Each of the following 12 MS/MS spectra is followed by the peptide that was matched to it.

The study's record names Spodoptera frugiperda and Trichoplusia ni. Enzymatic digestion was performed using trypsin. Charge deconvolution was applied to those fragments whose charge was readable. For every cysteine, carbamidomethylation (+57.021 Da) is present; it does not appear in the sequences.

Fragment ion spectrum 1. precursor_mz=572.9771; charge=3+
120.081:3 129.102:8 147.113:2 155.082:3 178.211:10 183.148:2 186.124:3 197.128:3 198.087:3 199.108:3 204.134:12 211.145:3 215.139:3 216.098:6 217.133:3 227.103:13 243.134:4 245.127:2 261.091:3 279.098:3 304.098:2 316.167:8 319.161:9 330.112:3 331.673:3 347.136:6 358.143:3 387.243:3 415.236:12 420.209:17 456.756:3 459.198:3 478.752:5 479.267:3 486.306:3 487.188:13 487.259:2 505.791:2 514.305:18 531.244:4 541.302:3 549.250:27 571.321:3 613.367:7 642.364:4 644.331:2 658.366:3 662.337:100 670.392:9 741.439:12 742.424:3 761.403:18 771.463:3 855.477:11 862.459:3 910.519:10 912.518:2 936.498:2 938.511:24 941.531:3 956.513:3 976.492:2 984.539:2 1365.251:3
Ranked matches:
1. VPFAVVGANTVIETDGK (99%)
Matched intensity: 73%
Bonds covered: 14 of 16
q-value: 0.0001
Protein match: Septin-7 isoform X1 (LOC113496464, A0A7E5VT68)
Order taken from the database: V1-P2, F3-A4
Peak annotations:
imm(F) 120.081
y1-H2O+ 129.102
y1+ 147.113
y2-H2O+ 186.124
b2+ 197.128
NT-H2O internal 198.087
y2+ 204.134
IE-CO internal 215.139
NT internal 216.098
PF-CO internal 217.133
IE internal 243.134
PF internal 245.127
PFA internal 316.167
y3+ 319.161
y6++ 331.673
b4+ 415.236
y4+ 420.209
a5+ 486.306
b5+ 514.305
y5-H2O+ 531.244
y5+ 549.250
PFAVVG internal 571.321
b6+ 613.367
y6-H2O+ 644.331
y6+ 662.337
b7+ 670.392
b8+ 741.439
y7+ 761.403
b9+ 855.477
y8+ 862.459
b10-H2O+ 938.511
b10+ 956.513
y9+ 976.492

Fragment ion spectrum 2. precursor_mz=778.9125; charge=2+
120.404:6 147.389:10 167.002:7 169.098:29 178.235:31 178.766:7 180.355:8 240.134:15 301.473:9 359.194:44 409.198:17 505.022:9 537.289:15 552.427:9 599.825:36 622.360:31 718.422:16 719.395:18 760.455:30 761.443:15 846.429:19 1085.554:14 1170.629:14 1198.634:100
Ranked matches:
1. RHDKPPDAPALPAAT (90%)
Matched intensity: 66%
Bonds covered: 6 of 14
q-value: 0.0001
Protein match: GTP-binding protein 1 (LOC113504522, A0A7E5WPH0)
Order taken from the database: R1-D3, P5-D7, A8-A10, P12-A14
Peak annotations:
AP internal 169.098
APA internal 240.134
y4+ 359.194
b3+ 409.198
b4+ 537.289
b11++ 599.825
y7-H2O+ 622.360
b14++ 719.395
b7+ 846.429
b10+ 1085.554
b11+ 1198.634

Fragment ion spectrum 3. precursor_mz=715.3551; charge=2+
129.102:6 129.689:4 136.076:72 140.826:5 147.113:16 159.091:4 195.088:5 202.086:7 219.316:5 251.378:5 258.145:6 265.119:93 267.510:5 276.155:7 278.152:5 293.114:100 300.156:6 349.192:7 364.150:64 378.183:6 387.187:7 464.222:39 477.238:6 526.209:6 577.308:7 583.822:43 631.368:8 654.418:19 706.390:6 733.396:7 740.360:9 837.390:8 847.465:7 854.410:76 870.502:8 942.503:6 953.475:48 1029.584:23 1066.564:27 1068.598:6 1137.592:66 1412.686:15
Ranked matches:
1. YEALVNYIDAMK (99%)
Matched intensity: 75%
Bonds covered: 10 of 11
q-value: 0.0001
Protein match: Pyrimidodiazepine synthase-like (LOC113501099, A0A7E5WB72)
Order taken from the database: Y1-E2
Peak annotations:
y1-H2O+ 129.102
imm(Y) 136.076
y1+ 147.113
a2+ 265.119
y2+ 278.152
b2+ 293.114
IDA internal 300.156
y3+ 349.192
b3+ 364.150
y4+ 464.222
b4+ 477.238
y5+ 577.308
y6+ 740.360
y7-NH3+ 837.390
y7+ 854.410
y8+ 953.475
y9+ 1066.564
y10+ 1137.592

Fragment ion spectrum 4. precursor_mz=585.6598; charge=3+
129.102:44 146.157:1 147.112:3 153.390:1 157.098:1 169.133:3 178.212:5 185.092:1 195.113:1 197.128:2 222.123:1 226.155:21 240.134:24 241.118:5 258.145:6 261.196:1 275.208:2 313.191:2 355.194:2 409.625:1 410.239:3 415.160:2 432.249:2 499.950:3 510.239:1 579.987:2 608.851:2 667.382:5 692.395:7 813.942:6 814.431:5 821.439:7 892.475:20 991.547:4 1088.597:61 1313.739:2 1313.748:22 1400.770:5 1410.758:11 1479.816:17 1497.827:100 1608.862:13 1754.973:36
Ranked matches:
1. KEPSPKPVAESSSGVKK (99%)
Matched intensity: 88%
Bonds covered: 12 of 16
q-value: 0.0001
Protein match: Bifunctional glutamate/proline--tRNA ligase (LOC113498448, A0A7E5W0U1)
Order taken from the database: S11-V15
Peak annotations:
y1-H2O+ 129.102
y1+ 147.112
GV internal 157.098
PV-CO internal 169.133
PS internal 185.092
PV internal 197.128
PK internal 226.155
b2-H2O+ 240.134
b2-NH3+ 241.118
b2+ 258.145
y2+ 275.208
b3+ 355.194
PSPK internal 410.239
b8++ 432.249
y15+++ 499.950
precursor-NH3+++ 579.987
y12++ 608.851
b6+ 667.382
y7+ 692.395
y16++ 813.942
y8+ 821.439
y9+ 892.475
y10+ 991.547
y11+ 1088.597
y13+ 1313.739
y14+ 1400.770
y15-H2O+ 1479.816
y15+ 1497.827
b16+ 1608.862
precursor+ 1754.973

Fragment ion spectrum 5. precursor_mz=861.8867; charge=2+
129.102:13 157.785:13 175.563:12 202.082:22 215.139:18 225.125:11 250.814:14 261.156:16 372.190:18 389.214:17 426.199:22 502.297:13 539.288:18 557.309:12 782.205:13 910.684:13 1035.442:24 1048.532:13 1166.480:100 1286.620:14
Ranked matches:
1. ELSNIMECDEIQNK (90%)
Matched intensity: 69%
Bonds covered: 5 of 13
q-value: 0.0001
Protein match: Breast cancer type 1 susceptibility protein-like isoform X1 (LOC113497643, A0A7E5VXI2)
Order taken from the database: E1-I5, E7-E10, N13-K14
Peak annotations:
y1-H2O+ 129.102
SN internal 202.082
a2+ 215.139
b2-H2O+ 225.125
y2+ 261.156
y3-NH3+ 372.190
y3+ 389.214
b4-H2O+ 426.199
y4+ 502.297
y8+ 1035.442
y9+ 1166.480

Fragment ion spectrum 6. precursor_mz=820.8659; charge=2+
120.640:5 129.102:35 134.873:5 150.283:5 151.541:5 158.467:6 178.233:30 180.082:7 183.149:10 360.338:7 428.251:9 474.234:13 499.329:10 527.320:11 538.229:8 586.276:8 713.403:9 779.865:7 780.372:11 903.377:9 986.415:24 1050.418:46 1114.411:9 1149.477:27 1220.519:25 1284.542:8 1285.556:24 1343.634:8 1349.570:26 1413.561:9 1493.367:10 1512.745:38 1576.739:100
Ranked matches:
1. KVEAVM(ox)ENADM(ox)SER (90%)
Matched intensity: 34%
Bonds covered: 4 of 13
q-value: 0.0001
Order taken from the database: K1-V2, E3-A4, M6-D10, M11-R14
Peak annotations:
b4+ 428.251
y4-CH4SO+ 474.234
b5+ 527.320
y4+ 538.229
y8-CH4SO+ 903.377
y9-CH4SO+ 1050.418
y9+ 1114.411
y10-CH4SO+ 1149.477
y11-CH4SO+ 1220.519
y12-CH4SO+ 1349.570
y12+ 1413.561

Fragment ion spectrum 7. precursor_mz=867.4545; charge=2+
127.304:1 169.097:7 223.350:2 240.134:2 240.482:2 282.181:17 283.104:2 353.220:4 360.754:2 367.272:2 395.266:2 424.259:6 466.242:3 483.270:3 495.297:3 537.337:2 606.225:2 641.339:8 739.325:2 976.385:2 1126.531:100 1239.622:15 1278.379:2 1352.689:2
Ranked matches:
1. AAAPALIPLCDGTPPNR (90%)
Matched intensity: 86%
Bonds covered: 5 of 16
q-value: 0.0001
Protein match: CCR4-NOT transcription complex subunit 11 (LOC113502199, A0A7E5WGC9)
Order taken from the database: A1-A5, P8-D11, G12-T13, P14-R17
Peak annotations:
AP internal 169.097
AAP internal 240.134
PAL internal 282.181
APAL internal 353.220
PALI internal 395.266
y4-NH3+ 466.242
y4+ 483.270
b6+ 495.297
y6+ 641.339
y10+ 1126.531
y11+ 1239.622
y12+ 1352.689

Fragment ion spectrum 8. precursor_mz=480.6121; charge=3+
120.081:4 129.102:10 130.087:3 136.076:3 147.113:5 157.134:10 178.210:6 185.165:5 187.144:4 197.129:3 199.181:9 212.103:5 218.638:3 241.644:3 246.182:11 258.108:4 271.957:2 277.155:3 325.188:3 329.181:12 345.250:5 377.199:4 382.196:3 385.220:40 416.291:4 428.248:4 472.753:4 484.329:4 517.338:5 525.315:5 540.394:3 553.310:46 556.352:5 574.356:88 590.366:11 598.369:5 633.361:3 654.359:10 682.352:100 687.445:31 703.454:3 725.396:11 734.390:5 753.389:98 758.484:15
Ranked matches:
1. RVEPAEALGTAVVK (99%)
Matched intensity: 84%
Bonds covered: 11 of 13
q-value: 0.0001
Protein match: Cytoplasmic protein NCK1 isoform X1 (LOC113493064, A0A7E5VEH1)
Order taken from the database: R1-E3
Peak annotations:
b2-NH3++ 120.081
y1-H2O+ 129.102
y1-NH3+ 130.087
y1+ 147.113
b4++ 241.644
y2+ 246.182
b5++ 277.155
GTAV internal 329.181
y3+ 345.250
b7++ 377.199
b3+ 385.220
y4+ 416.291
y5+ 517.338
a5+ 525.315
b5+ 553.310
y6-H2O+ 556.352
y6+ 574.356
y13-H2O++ 633.361
a6+ 654.359
b6+ 682.352
y7+ 687.445
a7+ 725.396
b7+ 753.389
y8+ 758.484

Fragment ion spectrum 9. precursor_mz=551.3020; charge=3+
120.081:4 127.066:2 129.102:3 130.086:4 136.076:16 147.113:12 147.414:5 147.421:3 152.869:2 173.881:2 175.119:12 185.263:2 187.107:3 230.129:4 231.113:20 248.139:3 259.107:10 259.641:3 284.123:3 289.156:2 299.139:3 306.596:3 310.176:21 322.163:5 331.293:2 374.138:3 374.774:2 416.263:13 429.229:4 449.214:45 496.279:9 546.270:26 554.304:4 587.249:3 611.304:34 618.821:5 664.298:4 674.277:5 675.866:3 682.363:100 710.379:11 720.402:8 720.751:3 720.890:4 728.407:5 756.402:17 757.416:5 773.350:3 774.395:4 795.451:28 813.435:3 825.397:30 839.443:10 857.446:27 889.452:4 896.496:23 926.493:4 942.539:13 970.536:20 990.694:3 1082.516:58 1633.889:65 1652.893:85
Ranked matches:
1. REYPPLTLHELQR (99%)
Matched intensity: 44%
Bonds covered: 9 of 12
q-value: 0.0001
Protein match: Large ribosomal subunit protein uL15m (LOC113493479, A0A7E5VG64)
Order taken from the database: R1-Y3, L11-Q12
Peak annotations:
imm(Y) 136.076
y1+ 175.119
b5++ 322.163
y3+ 416.263
b7++ 429.229
b3+ 449.214
b4+ 546.270
b9++ 554.304
b10++ 618.821
y5+ 682.363
a6+ 728.407
b6+ 756.402
y6+ 795.451
b7-H2O+ 839.443
b7+ 857.446
y7+ 896.496
a8+ 942.539
b8+ 970.536

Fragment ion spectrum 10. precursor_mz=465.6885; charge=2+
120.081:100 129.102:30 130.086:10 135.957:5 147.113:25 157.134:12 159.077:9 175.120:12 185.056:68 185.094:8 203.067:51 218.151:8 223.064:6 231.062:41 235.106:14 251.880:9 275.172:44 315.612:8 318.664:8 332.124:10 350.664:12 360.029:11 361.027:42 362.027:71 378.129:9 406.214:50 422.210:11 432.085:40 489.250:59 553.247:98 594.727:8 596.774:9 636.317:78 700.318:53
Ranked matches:
1. DDFM(ox)MGAK (85%)
2. DDFMM(ox)GAK (15%)
The doubt is over which residue is modified.
Matched intensity: 66%
Bonds covered: 6 of 7
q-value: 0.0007
Order taken from the database: none
Peak annotations, assuming the first:
imm(F) 120.081
y1-H2O+ 129.102
y1-NH3+ 130.086
y1+ 147.113
a2+ 203.067
y2+ 218.151
b2+ 231.062
y3+ 275.172
y6-CH4SO++ 318.664
y6++ 350.664
b3+ 378.129
y4+ 406.214
y5-CH4SO+ 489.250
y5+ 553.247
y6-CH4SO+ 636.317
y6+ 700.318

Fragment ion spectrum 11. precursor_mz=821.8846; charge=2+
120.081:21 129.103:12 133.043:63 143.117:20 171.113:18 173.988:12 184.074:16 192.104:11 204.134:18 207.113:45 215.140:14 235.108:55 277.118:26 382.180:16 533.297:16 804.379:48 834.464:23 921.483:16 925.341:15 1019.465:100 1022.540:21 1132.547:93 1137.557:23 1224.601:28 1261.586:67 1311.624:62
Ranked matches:
1. SFFELSQSQNHYR (90%)
Matched intensity: 55%
Bonds covered: 5 of 12
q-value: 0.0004
Order taken from the database: S1-F2, S6-Q7, S8-R13
Peak annotations:
imm(F) 120.081
a2+ 207.113
b2+ 235.108
FE internal 277.118
b3+ 382.180
y6+ 804.379
y8+ 1019.465
y9+ 1132.547
y10+ 1261.586

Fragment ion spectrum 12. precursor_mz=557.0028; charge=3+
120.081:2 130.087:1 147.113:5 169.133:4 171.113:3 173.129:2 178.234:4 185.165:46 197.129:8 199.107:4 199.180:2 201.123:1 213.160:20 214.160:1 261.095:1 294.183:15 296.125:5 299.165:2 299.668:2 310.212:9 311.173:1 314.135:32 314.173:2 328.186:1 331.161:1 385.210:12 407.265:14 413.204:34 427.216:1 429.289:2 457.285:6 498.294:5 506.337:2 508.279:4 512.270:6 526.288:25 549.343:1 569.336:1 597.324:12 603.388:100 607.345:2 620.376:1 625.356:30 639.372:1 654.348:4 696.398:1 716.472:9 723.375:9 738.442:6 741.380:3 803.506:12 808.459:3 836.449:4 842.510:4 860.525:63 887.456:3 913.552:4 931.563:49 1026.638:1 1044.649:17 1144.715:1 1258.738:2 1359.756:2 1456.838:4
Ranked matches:
1. VLPTDVLAGSLPVIFK (99%)
Matched intensity: 89%
Bonds covered: 14 of 15
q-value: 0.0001
Order taken from the database: V1-L2
Peak annotations:
imm(F) 120.081
y1-NH3+ 130.087
y1+ 147.113
PV-CO internal 169.133
PT-CO internal 171.113
SL-CO internal 173.129
a2+ 185.165
PV internal 197.129
PT internal 199.107
SL internal 201.123
b2+ 213.160
y2+ 294.183
PTD-H2O internal 296.125
b3+ 310.212
PTD internal 314.135
DVL internal 328.186
y3+ 407.265
PTDV internal 413.204
LPTD internal 427.216
y9-H2O++ 457.285
a5+ 498.294
y4+ 506.337
b5-H2O+ 508.279
b5+ 526.288
PTDVLA internal 597.324
y5+ 603.388
b6-H2O+ 607.345
b6+ 625.356
y6+ 716.472
b7+ 738.442
y7+ 803.506
y8-H2O+ 842.510
y8+ 860.525
y9-H2O+ 913.552
y9+ 931.563
y10-H2O+ 1026.638
y10+ 1044.649
y12+ 1258.738
y14+ 1456.838